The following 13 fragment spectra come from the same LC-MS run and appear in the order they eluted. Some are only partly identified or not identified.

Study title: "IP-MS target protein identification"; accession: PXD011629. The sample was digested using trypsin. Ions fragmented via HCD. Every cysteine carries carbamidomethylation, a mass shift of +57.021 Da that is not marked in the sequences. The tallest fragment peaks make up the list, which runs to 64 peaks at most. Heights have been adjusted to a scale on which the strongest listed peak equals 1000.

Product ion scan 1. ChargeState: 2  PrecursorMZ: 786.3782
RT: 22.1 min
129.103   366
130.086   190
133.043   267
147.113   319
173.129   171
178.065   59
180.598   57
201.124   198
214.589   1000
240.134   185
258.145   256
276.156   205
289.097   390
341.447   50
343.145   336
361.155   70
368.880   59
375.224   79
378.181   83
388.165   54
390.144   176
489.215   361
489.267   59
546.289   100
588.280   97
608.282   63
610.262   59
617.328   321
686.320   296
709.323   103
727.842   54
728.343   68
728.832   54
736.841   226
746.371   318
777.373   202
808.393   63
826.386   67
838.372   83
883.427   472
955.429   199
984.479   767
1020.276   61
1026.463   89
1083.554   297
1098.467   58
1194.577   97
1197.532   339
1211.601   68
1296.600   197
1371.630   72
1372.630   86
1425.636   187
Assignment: KEQEHMIN(+0.98)WVEK, 35% or KEQ(+0.98)EHMINWVEK, 10%
Observed mass: 1570.742 Da
Identified fragments (best match):
| m/z | ion |
|---|---|
| 147.113 | y1 |
| 276.156 | y2 |
| 375.224 | y3 |
| 258.145 | b2 |
| 1197.532 | b9 |
| 1296.600 | b10 |
| 1425.636 | b11 |
| 129.103 | y1-H2O |
| 130.086 | y1-NH3 |
| 240.134 | b2-H2O |
| 777.373 | precursor-H2O++ |

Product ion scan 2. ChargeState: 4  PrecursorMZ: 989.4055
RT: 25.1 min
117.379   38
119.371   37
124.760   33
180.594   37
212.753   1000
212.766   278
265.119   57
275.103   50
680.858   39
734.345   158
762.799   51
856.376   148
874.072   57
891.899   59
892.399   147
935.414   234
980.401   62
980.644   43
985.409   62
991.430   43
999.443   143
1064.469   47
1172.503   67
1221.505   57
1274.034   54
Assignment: EYGSQEGKHDYDDSSEEQSAEDSYEASPGSETQRR via the M+1 peak, 40% or EYGSQEGKHDYDDSSEEQ(+0.98)SAEDSYEASPGSETQRR, 15%
Observed mass: 3953.593 Da (M+1 peak)
Identified fragments (best match):
| m/z | ion |
|---|---|
| 734.345 | y13++ |
| 856.376 | y15++ |
| 891.899 | y16++ |
| 935.414 | y17++ |
| 999.443 | y18++ |
| 762.799 | b13++ |
| 275.103 | b2-H2O |
| 265.119 | a2 |
| 892.399 | y16++ 13C |

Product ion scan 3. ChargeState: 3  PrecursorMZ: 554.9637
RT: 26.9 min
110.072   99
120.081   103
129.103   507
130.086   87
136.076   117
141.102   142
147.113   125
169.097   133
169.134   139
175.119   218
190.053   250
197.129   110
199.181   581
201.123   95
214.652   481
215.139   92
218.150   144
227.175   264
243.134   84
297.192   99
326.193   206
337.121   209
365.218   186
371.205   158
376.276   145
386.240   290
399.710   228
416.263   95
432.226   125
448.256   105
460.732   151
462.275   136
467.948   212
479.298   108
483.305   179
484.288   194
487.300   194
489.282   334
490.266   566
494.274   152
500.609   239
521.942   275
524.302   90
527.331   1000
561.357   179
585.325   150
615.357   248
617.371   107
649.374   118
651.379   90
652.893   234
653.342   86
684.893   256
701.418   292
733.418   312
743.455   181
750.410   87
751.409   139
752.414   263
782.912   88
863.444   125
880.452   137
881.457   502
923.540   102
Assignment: VPAKLS(+79.97)PM(+15.99)KQAQLR, 95%
Precursor mass error: +0.3 ppm
Protein's organism: Homo sapiens
Observed mass: 1661.869 Da
Stretches of unproven order: A3-S6, P7-M8, Q12-L13
Identified fragments:
| m/z | ion |
|---|---|
| 175.119 | y1 |
| 416.263 | y3 |
| 487.300 | y4 |
| 615.357 | y5 |
| 743.455 | y6 |
| 494.274 | y8++ |
| 521.942 | y13+++ |
| 197.129 | b2 |
| 923.540 | y8-CH4SO |
| 462.275 | y8-CH4SO++ |
| 585.325 | y10-H3PO4++ |
| 649.374 | y11-H3PO4++ |
| 684.893 | y12-H3PO4++ |
| 733.418 | y13-H3PO4++ |
| 169.134 | a2 |

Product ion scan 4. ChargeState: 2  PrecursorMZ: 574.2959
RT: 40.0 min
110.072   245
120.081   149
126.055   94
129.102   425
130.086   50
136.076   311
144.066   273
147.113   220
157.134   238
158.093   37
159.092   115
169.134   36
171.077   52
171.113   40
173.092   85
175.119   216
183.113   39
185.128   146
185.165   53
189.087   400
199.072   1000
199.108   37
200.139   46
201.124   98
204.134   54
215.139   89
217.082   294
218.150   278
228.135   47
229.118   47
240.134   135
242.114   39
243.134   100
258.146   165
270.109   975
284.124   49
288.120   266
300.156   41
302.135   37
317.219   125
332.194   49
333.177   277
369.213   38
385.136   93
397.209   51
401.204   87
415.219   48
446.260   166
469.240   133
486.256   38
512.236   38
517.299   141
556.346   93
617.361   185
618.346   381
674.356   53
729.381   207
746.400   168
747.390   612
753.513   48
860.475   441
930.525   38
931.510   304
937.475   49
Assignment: DTALETALN(+0.98)AK, 98%
Precursor mass error: +0.4 ppm
Observed mass: 1146.577 Da
Stretches of unproven order: D1-T2
Identified fragments:
| m/z | ion |
|---|---|
| 147.113 | y1 |
| 218.150 | y2 |
| 333.177 | y3 |
| 446.260 | y4 |
| 517.299 | y5 |
| 618.346 | y6 |
| 747.390 | y7 |
| 860.475 | y8 |
| 931.510 | y9 |
| 217.082 | b2 |
| 288.120 | b3 |
| 401.204 | b4 |
| 129.102 | y1-H2O |
| 130.086 | y1-NH3 |
| 200.139 | y2-H2O |
| 201.124 | y2-NH3 |
| 729.381 | y7-H2O |
| 199.072 | b2-H2O |
| 270.109 | b3-H2O |
| 512.236 | b5-H2O |
| 189.087 | a2 |
| 157.134 | int AL-CO |
| 173.092 | int TA |
| 185.128 | int AL |
| 215.139 | int LE-CO |
| 229.118 | int LN(+0.98) |
| 243.134 | int LE |
| 284.124 | int ETA-H2O |
| 300.156 | int ALN(+0.98) |
| 302.135 | int ETA |
| 415.219 | int TALE |

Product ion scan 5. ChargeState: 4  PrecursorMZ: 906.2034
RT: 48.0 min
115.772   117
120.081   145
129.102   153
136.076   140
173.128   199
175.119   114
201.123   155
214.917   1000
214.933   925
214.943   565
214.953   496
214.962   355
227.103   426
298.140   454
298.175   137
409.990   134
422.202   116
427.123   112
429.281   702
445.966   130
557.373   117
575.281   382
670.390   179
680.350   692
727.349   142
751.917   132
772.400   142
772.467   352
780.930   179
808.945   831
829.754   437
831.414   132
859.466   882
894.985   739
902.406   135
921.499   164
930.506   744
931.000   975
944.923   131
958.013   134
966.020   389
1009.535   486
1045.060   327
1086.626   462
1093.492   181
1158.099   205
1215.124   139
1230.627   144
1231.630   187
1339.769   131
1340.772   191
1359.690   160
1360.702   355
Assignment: SLSEM(+15.99)EIGMVVGGPEASAAATGGYGPVSGAVSGAKPGKK via the M+1 peak, 55% or SLSEMEIGM(+15.99)VVGGPEASAAATGGYGPVSGAVSGAKPGKK via the M+1 peak, 35%
Protein's organism: Homo sapiens
Observed mass: 3620.784 Da (M+1 peak)
Identified fragments (best match):
| m/z | ion |
|---|---|
| 429.281 | y4 |
| 557.373 | y5 |
| 772.467 | y8 |
| 1086.626 | y12 |
| 1339.769 | y15 |
| 670.390 | y15++ |
| 751.917 | y16++ |
| 808.945 | y18++ |
| 859.466 | y19++ |
| 894.985 | y20++ |
| 930.506 | y21++ |
| 966.020 | y22++ |
| 1009.535 | y23++ |
| 1045.060 | y24++ |
| 1158.099 | y26++ |
| 772.400 | y26+++ |
| 1215.124 | y28++ |
| 201.123 | b2 |
| 1093.492 | b10 |
| 129.102 | y1-H2O |
| 921.499 | y21-H2O++ |
| 173.128 | a2 |
| 227.103 | int PE |
| 298.140 | int PEA |
| 136.076 | immonium Y |
| 931.000 | y21++ 13C |
| 1340.772 | y15 13C |

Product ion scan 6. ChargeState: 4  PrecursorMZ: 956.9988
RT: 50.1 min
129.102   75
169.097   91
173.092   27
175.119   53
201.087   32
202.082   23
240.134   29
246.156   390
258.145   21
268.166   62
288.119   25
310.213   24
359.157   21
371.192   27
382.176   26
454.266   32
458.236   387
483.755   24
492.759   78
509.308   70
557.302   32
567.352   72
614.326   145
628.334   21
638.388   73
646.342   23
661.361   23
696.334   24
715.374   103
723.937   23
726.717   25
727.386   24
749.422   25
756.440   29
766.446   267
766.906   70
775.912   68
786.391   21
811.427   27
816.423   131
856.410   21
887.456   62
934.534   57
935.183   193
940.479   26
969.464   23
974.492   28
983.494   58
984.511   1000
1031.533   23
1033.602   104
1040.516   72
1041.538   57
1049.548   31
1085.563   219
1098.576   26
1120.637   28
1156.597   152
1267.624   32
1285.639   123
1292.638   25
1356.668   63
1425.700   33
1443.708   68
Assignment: KEPVLAQPAVSNSGTAASSTSLVALSAEATPATTGVPDAR via the M+2 peak, 99%
Protein's organism: Homo sapiens
Observed mass: 3823.966 Da (M+2 peak)
Stretches of unproven order: K1-E2, P3-V4, P8-A9, N12-S13, G14-A16, S18-V23, A24-L25, P37-D38
Identified fragments:
| m/z | ion |
|---|---|
| 175.119 | y1 |
| 246.156 | y2 |
| 458.236 | y4 |
| 557.302 | y5 |
| 614.326 | y6 |
| 715.374 | y7 |
| 816.423 | y8 |
| 887.456 | y9 |
| 984.511 | y10 |
| 492.759 | y10++ |
| 1085.563 | y11 |
| 1156.597 | y12 |
| 1285.639 | y13 |
| 1356.668 | y14 |
| 1443.708 | y15 |
| 258.145 | b2 |
| 454.266 | b4 |
| 567.352 | b5 |
| 638.388 | b6 |
| 766.446 | b7 |
| 934.534 | b9 |
| 1033.602 | b10 |
| 1120.637 | b11 |
| 661.361 | b13++ |
| 775.912 | b16++ |
| 811.427 | b17++ |
| 1098.576 | b23++ |
| 483.755 | y10-H2O++ |
| 1267.624 | y13-H2O |
| 1425.700 | y15-H2O |
| 240.134 | b2-H2O |
| 169.097 | b3-H2O++ |
| 749.422 | b7-NH3 |
| 766.906 | b16-H2O++ |
| 940.479 | b20-NH3++ |
| 983.494 | b21-H2O++ |
| 173.092 | int TA |
| 201.087 | int AE |
| 202.082 | int SN |
| 268.166 | int PAV |
| 288.119 | int SAE |
| 310.213 | int PVL |
| 359.157 | int SAEA |
| 371.192 | int TPAT |
| 509.308 | int PVLAQ |

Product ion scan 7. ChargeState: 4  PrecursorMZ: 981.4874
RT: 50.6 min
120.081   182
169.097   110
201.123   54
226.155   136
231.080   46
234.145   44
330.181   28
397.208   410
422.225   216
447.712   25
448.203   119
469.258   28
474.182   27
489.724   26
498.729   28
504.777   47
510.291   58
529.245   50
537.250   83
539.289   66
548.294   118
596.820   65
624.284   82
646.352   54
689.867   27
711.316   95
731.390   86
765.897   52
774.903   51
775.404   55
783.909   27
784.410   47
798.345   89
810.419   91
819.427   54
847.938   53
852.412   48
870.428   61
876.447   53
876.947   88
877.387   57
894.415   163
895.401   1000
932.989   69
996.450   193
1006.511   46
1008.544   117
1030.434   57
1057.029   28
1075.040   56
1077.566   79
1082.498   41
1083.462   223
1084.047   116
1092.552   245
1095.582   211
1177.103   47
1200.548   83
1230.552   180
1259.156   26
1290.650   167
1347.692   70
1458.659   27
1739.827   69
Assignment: KPHTSLTTAASPVSTSAGGIM(+15.99)TAPAIDIFSTPSSSN(+0.98)STSK, 98%
Precursor mass error: +1.3 ppm
Protein's organism: Homo sapiens
Observed mass: 3921.920 Da
Stretches of unproven order: K1-P2, H3-A9, T15-S16, P24-I26, F29-S30, S37-T38, S39-K40
Identified fragments:
| m/z | ion |
|---|---|
| 234.145 | y2 |
| 422.225 | y4 |
| 537.250 | y5 |
| 624.284 | y6 |
| 711.316 | y7 |
| 798.345 | y8 |
| 895.401 | y9 |
| 448.203 | y9++ |
| 996.450 | y10 |
| 498.729 | y10++ |
| 1230.552 | y12 |
| 1458.659 | y14 |
| 1739.827 | y17 |
| 870.428 | y17++ |
| 226.155 | b2 |
| 469.258 | b9++ |
| 1008.544 | b10 |
| 504.777 | b10++ |
| 1095.582 | b11 |
| 548.294 | b11++ |
| 596.820 | b12++ |
| 646.352 | b13++ |
| 689.867 | b14++ |
| 783.909 | b16++ |
| 819.427 | b17++ |
| 847.938 | b18++ |
| 876.447 | b19++ |
| 932.989 | b20++ |
| 1006.511 | b21++ |
| 1057.029 | b22++ |
| 1092.552 | b23++ |
| 1290.650 | b27++ |
| 877.387 | y9-H2O |
| 489.724 | y10-H2O++ |
| 1077.566 | b11-H2O |
| 539.289 | b11-H2O++ |
| 731.390 | b15-H2O++ |
| 774.903 | b16-H2O++ |
| 775.404 | b16-NH3++ |
| 810.419 | b17-H2O++ |
| 1084.047 | b23-NH3++ |
| 169.097 | int AP |
| 201.123 | int SL |
| 397.208 | int PAID |
| 474.182 | int PSSSN(+0.98) |
| 510.291 | int PAIDI |
| 120.081 | immonium F |
| 784.410 | b16++ 13C |
| 876.947 | b19++ 13C |

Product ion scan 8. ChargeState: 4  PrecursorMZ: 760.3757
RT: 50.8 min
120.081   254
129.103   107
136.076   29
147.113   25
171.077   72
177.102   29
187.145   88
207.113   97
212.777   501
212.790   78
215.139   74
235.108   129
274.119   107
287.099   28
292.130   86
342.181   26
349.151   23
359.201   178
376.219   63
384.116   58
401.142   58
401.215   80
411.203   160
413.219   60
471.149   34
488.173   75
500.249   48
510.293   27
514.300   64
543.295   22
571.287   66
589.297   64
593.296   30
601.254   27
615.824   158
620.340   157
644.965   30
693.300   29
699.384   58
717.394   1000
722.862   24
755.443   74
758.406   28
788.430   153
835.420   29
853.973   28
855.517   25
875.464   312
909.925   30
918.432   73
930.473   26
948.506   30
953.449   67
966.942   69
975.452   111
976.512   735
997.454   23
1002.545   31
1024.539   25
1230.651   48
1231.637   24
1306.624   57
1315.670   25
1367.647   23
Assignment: FSGFGSGAGGKPLEGLSN(+0.98)GNNITSAPPFASAK, 70% or FSGFGSGAGGKPLEGLSNGN(+0.98)NITSAPPFASAK, 10%
Observed mass: 3037.474 Da
Identified fragments (best match):
| m/z | ion |
|---|---|
| 147.113 | y1 |
| 376.219 | y4 |
| 620.340 | y6 |
| 717.394 | y7 |
| 359.201 | y7++ |
| 788.430 | y8 |
| 875.464 | y9 |
| 976.512 | y10 |
| 235.108 | b2 |
| 292.130 | b3 |
| 953.449 | b11 |
| 918.432 | b20++ |
| 975.452 | b21++ |
| 129.103 | y1-H2O |
| 699.384 | y7-H2O |
| 274.119 | b3-H2O |
| 693.300 | b8-H2O |
| 722.862 | b16-H2O++ |
| 909.925 | b20-NH3++ |
| 966.942 | b21-NH3++ |
| 207.113 | a2 |
| 187.145 | int IT-CO |
| 215.139 | int IT |
| 287.099 | int N(+0.98)GN |
| 342.181 | int PPF |
| 349.151 | int SGFG |
| 401.142 | int N(+0.98)GNN |
| 413.219 | int APPF |
| 500.249 | int PPFAS |
| 510.293 | int PLEGL |
| 571.287 | int PPFASA |
| 120.081 | immonium F |

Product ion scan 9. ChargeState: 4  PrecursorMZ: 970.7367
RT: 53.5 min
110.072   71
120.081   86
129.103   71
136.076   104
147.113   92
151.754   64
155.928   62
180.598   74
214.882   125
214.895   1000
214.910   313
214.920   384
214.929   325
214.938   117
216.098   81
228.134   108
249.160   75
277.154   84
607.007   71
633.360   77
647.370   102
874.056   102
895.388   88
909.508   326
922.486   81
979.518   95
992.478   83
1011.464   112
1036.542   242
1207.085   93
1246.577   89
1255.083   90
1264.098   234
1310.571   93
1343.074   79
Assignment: IYLKDLYPFTVNTSNQGSRDDLSTNGGFQSQTAIK via the M+1 peak, 50% or IYLKDLYPFTVNTSNQGSRDDLSTN(+0.98)GGFQSQTAIK, 5%
Observed mass: 3878.918 Da (M+1 peak)
Identified fragments (best match):
| m/z | ion |
|---|---|
| 147.113 | y1 |
| 647.370 | y6 |
| 979.518 | y9 |
| 1036.542 | y10 |
| 277.154 | b2 |
| 633.360 | b5 |
| 909.508 | b7 |
| 129.103 | y1-H2O |
| 1255.083 | y24-NH3++ |
| 249.160 | a2 |
| 120.081 | immonium F |
| 136.076 | immonium Y |

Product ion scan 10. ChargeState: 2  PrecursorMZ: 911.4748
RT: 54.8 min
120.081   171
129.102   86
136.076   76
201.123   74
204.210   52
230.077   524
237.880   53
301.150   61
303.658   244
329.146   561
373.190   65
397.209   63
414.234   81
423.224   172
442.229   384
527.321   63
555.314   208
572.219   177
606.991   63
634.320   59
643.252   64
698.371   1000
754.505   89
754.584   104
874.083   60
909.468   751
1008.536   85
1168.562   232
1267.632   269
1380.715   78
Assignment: N(+0.98)NVLIVCVPNPPIDEK, 65% or NN(+0.98)VLIVCVPNPPIDEK, 35%
Protein's organism: Homo sapiens
Observed mass: 1820.935 Da
Identified fragments (best match):
| m/z | ion |
|---|---|
| 698.371 | y6 |
| 909.468 | y8 |
| 1008.536 | y9 |
| 1168.562 | y10 |
| 1267.632 | y11 |
| 634.320 | y11++ |
| 1380.715 | y12 |
| 230.077 | b2 |
| 329.146 | b3 |
| 442.229 | b4 |
| 555.314 | b5 |
| 129.102 | y1-H2O |
| 301.150 | a3 |
| 414.234 | a4 |
| 527.321 | a5 |
| 373.190 | int IVC |
| 423.224 | int PPID |

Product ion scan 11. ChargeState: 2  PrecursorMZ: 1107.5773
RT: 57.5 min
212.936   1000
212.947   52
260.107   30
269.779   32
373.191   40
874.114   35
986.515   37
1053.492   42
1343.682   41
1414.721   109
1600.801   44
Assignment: QMLLGASVALEN(+0.98)GNIDTITPR, 85%
Precursor mass error: +1.7 ppm
Protein's organism: Homo sapiens
Observed mass: 2213.140 Da
Stretches of unproven order: Q1-M2, L4-V8, L10-R21
Identified fragments:
| m/z | ion |
|---|---|
| 1343.682 | y12 |
| 1414.721 | y13 |
| 260.107 | b2 |
| 373.191 | b3 |

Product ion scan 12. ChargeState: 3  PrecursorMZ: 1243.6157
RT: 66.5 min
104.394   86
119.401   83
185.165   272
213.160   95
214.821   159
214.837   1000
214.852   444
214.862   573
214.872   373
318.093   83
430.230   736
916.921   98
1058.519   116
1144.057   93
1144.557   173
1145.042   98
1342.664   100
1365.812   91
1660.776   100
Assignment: LVSDDLDSSLANLVGNLGIGN(+0.98)GTTKNDVNWSQPGEK, 45%
Observed mass: 3727.825 Da
Identified fragments:
| m/z | ion |
|---|---|
| 430.230 | y4 |
| 1660.776 | y15 |
| 916.921 | y17++ |
| 1058.519 | y20++ |
| 1144.057 | y22++ |
| 1342.664 | y26++ |
| 213.160 | b2 |
| 185.165 | a2 |
| 318.093 | int SDD |
| 1144.557 | y22++ 13C |

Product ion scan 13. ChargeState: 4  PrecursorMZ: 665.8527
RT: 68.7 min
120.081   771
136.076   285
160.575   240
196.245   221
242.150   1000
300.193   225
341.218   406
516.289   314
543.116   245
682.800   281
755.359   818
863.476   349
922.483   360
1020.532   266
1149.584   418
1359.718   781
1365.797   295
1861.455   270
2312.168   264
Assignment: IQVISQSSTELNPIEVAIDEMSKK via the M+1 peak, 60%
Observed mass: 2659.382 Da (M+1 peak)
Identified fragments:
| m/z | ion |
|---|---|
| 1020.532 | y9 |
| 1149.584 | y10 |
| 1359.718 | y12 |
| 242.150 | b2 |
| 341.218 | b3 |
| 300.193 | int VIS |